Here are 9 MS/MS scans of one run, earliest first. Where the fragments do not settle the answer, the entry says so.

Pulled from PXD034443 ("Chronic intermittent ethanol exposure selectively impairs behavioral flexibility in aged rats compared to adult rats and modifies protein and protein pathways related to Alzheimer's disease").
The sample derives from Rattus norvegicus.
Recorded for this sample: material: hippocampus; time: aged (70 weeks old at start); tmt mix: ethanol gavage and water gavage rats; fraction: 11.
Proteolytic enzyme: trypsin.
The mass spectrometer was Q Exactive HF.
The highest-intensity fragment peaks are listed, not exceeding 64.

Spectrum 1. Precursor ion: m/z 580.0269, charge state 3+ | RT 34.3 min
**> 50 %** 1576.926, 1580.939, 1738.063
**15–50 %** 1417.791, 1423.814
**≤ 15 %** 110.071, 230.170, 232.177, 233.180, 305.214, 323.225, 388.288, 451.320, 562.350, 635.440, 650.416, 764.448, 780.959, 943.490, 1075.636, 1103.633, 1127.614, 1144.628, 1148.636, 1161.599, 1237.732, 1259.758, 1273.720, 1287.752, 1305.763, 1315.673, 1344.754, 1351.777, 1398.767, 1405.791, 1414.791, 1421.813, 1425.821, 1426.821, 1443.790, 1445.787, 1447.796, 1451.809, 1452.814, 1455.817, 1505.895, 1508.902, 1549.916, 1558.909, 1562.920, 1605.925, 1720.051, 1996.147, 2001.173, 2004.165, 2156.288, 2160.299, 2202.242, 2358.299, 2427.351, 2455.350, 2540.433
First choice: no reliable match

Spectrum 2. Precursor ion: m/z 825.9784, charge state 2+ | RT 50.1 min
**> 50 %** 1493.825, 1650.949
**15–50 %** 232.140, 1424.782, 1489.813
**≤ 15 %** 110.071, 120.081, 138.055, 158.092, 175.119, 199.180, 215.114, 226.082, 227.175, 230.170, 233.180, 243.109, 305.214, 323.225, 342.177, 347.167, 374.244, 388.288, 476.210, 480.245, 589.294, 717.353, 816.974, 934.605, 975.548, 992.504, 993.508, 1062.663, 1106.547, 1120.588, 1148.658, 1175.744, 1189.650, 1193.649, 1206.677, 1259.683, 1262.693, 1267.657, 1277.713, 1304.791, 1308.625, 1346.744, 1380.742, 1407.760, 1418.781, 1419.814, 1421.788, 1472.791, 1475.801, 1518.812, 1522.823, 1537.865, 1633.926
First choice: LIFAGK[+304.2071]QLEDGR
Probability correct: 99%
Share of listed intensity explained: 52%
Cleavages seen: 10 of 11
Marked peaks: 120.081 -> immonium F, 158.092 -> y1-NH3, 175.119 -> y1, 199.180 -> a2, 215.114 -> y2-NH3, 227.175 -> b2, 232.140 -> y2, 305.214 -> intact tag, 347.167 -> y3, 374.244 -> b3, 476.210 -> y4, 589.294 -> y5, 717.353 -> y6, 816.974 -> precursor-H2O++, 934.605 -> b6, 1062.663 -> b7, 1175.744 -> b8, 1189.650 -> y8-NH3, 1206.677 -> y8, 1277.713 -> y9, 1304.791 -> b9, 1407.760 -> y10-NH3, 1419.814 -> b10, 1424.782 -> y10, 1537.865 -> y11, 1650.949 -> precursor

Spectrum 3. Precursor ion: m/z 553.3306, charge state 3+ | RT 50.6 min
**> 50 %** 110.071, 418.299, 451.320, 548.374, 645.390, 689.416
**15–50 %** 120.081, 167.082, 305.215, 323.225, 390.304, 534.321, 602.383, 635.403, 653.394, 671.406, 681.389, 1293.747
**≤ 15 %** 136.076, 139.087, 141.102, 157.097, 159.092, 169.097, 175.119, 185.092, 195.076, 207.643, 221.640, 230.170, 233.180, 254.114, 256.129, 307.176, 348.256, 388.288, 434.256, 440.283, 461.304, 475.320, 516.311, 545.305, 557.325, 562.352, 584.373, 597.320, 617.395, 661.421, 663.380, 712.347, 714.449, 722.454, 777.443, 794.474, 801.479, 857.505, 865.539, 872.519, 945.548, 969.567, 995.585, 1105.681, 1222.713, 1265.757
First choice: [+304.2071]-LPSSPAS[-18.0106]PSPK[+304.2071]
Probability correct: 45%
Not ruled out: [+304.2071]-LPSSPASPS[-18.0106]PK[+304.2071] - 40%; something unlisted - 15%
Marked peaks, taking the likeliest candidate: 139.087 -> int. S[-18.0106]P-CO, 141.102 -> int. PA-CO, 157.097 -> int. PS-CO, 167.082 -> int. S[-18.0106]P, 169.097 -> int. PA, 185.092 -> int. PS, 254.114 -> int. S[-18.0106]PS, 256.129 -> int. SPA, 305.215 -> intact tag, 390.304 -> a1, 418.299 -> b1, 451.320 -> y1, 548.374 -> y2, 584.373 -> b3-H2O, 602.383 -> b3, 617.395 -> y3-H2O, 635.403 -> y3, 661.421 -> a4, 671.406 -> b4-H2O, 689.416 -> b4, 714.449 -> y4-H2O, 801.479 -> y5, 857.505 -> b6, 872.519 -> y6, 969.567 -> y7

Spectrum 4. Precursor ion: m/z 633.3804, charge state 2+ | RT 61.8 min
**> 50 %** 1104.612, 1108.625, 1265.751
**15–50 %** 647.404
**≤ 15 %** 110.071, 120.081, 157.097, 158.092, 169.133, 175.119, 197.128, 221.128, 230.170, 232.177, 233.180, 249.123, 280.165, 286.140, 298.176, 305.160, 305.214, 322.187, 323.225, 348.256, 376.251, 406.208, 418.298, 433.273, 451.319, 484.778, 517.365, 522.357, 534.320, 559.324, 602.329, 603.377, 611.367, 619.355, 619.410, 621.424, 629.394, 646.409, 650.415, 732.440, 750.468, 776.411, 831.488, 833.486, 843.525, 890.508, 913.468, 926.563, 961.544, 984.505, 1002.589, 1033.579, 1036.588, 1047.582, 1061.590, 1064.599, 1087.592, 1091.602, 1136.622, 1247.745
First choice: [+304.2071]-AGTLPVTFR
Probability correct: 99%
Share of listed intensity explained: 33%
Cleavages seen: 7 of 8
Marked peaks: 120.081 -> immonium F, 158.092 -> y1-NH3, 175.119 -> y1, 305.160 -> y2-NH3, 305.214 -> intact tag, 322.187 -> y2, 348.256 -> a1, 376.251 -> b1, 406.208 -> y3-NH3, 433.273 -> b2, 534.320 -> b3, 602.329 -> y5-NH3, 619.355 -> y5, 619.410 -> a4, 629.394 -> b4-H2O, 647.404 -> b4, 732.440 -> y6, 833.486 -> y7, 843.525 -> b6, 890.508 -> y8, 926.563 -> b7-H2O, 1265.751 -> precursor

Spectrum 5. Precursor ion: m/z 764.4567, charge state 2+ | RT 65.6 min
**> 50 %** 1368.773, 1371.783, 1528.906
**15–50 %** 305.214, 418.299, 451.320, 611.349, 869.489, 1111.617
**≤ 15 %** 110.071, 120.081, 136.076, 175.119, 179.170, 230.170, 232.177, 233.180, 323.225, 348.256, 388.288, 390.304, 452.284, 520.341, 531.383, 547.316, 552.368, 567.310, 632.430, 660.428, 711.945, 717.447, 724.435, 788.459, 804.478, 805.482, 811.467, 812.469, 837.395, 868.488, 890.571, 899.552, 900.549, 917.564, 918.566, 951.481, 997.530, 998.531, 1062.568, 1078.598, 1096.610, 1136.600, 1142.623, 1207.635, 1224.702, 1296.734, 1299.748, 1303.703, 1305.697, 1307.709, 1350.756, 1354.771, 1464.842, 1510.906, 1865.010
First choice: [+304.2071]-LLEGSIC[+57.0215]K[+304.2071]
Probability correct: 99%
Share of listed intensity explained: 26%
Cleavages seen: 7 of 7
Marked peaks: 305.214 -> intact tag, 390.304 -> a1, 418.299 -> b1, 451.320 -> y1, 531.383 -> b2, 611.349 -> y2, 632.430 -> a3, 660.428 -> b3, 717.447 -> b4, 724.435 -> y3, 804.478 -> b5, 811.467 -> y4, 868.488 -> y5, 899.552 -> b6-H2O, 917.564 -> b6, 997.530 -> y6

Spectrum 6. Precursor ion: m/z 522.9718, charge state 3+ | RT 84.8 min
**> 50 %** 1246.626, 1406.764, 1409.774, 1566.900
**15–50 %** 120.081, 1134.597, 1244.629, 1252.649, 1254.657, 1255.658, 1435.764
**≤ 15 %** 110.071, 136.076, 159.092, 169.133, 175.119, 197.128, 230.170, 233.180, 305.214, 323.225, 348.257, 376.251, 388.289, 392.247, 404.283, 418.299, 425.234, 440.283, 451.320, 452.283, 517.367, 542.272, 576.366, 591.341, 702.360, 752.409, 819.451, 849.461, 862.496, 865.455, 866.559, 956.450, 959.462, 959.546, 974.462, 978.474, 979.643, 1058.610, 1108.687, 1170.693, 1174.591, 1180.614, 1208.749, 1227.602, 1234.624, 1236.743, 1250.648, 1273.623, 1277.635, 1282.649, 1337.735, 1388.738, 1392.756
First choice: none found

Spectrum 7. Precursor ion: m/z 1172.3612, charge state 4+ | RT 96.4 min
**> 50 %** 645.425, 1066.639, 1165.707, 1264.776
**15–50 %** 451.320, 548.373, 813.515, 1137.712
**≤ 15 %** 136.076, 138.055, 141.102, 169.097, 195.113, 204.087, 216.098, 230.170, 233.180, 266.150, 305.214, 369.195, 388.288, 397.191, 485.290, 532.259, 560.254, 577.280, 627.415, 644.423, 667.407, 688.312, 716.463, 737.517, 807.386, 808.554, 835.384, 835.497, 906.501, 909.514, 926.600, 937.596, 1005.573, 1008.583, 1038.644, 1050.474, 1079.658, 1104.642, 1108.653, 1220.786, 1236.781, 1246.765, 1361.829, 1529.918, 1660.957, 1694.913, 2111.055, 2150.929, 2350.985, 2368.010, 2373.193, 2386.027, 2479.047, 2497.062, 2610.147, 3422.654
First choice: [+304.2071]-K[+304.2071]AEEVVPPAMYQFSQYVC[+57.0215]QQTGLEMSQLPAPPK[+304.2071] with a sodium ion in place of a proton (+21.982 Da); the site is not settled
Probability correct: 90%
Marked peaks: 136.076 -> immonium Y, 141.102 -> int. PA-CO, 169.097 -> int. PA, 195.113 -> int. PP, 216.098 -> int. SQ, 266.150 -> int. PPA, 305.214 -> intact tag, 397.191 -> int. PPAM, 451.320 -> y1, 548.373 -> y2, 560.254 -> int. PPAMY, 627.415 -> y3-H2O, 645.425 -> y3, 688.312 -> int. PPAMYQ, 716.463 -> y4, 737.517 -> b1, 808.554 -> b2, 813.515 -> y5, 926.600 -> y6, 937.596 -> b3, 1038.644 -> a4, 1066.639 -> b4, 1137.712 -> a5, 1165.707 -> b5, 1236.781 -> a6, 1246.765 -> b6-H2O, 1264.776 -> b6, 1361.829 -> b7, 1529.918 -> b9, 1660.957 -> b10, 1694.913 -> y13, 2111.055 -> y16, 2373.193 -> y18, 3422.654 -> y27

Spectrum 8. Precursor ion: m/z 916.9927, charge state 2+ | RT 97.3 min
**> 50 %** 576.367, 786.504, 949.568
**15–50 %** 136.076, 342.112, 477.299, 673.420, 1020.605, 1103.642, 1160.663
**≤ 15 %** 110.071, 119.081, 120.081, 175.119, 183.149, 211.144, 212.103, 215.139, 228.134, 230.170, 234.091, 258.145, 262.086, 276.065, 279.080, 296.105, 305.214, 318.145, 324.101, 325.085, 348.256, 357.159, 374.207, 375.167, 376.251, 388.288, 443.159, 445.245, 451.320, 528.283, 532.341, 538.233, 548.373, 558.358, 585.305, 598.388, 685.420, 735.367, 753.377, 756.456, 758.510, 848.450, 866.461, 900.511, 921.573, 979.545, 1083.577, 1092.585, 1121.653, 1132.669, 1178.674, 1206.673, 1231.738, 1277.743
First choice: [+304.2071]-ATVPIYATGVLTC[+57.0215]Y
Probability correct: 99%
Share of listed intensity explained: 78%
Cleavages seen: 12 of 13
Marked peaks: 136.076 -> immonium Y, 183.149 -> int. PI-CO, 211.144 -> int. PI, 215.139 -> int. LT, 234.091 -> int. TC[+57.0215]-CO, 258.145 -> int. TGV, 262.086 -> int. TC[+57.0215], 305.214 -> intact tag, 324.101 -> y2-H2O, 342.112 -> y2, 348.256 -> a1, 357.159 -> int. LTC[+57.0215]-H2O, 374.207 -> int. PIY, 375.167 -> int. LTC[+57.0215], 376.251 -> b1, 443.159 -> y3, 445.245 -> int. PIYA, 477.299 -> b2, 538.233 -> y4-H2O, 548.373 -> a3, 558.358 -> b3-H2O, 576.367 -> b3, 673.420 -> b4, 758.510 -> a5, 786.504 -> b5, 921.573 -> a6, 949.568 -> b6, 1020.605 -> b7, 1103.642 -> b8-H2O, 1121.653 -> b8, 1160.663 -> b9-H2O, 1178.674 -> b9, 1277.743 -> b10

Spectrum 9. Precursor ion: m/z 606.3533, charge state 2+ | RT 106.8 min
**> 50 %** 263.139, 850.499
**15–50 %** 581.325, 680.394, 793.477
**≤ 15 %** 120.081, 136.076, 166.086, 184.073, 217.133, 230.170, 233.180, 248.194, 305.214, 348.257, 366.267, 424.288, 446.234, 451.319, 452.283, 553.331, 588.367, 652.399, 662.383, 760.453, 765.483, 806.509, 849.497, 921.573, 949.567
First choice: [+304.2071]-FEVLGVPF
Probability correct: 99%
Share of listed intensity explained: 92%
Cleavages seen: 7 of 7
Marked peaks: 120.081 -> immonium F, 166.086 -> y1, 263.139 -> y2, 305.214 -> intact tag, 424.288 -> a1, 452.283 -> b1, 553.331 -> a2, 581.325 -> b2, 652.399 -> a3, 662.383 -> b3-H2O, 680.394 -> b3, 765.483 -> a4, 793.477 -> b4, 850.499 -> b5, 921.573 -> a6, 949.567 -> b6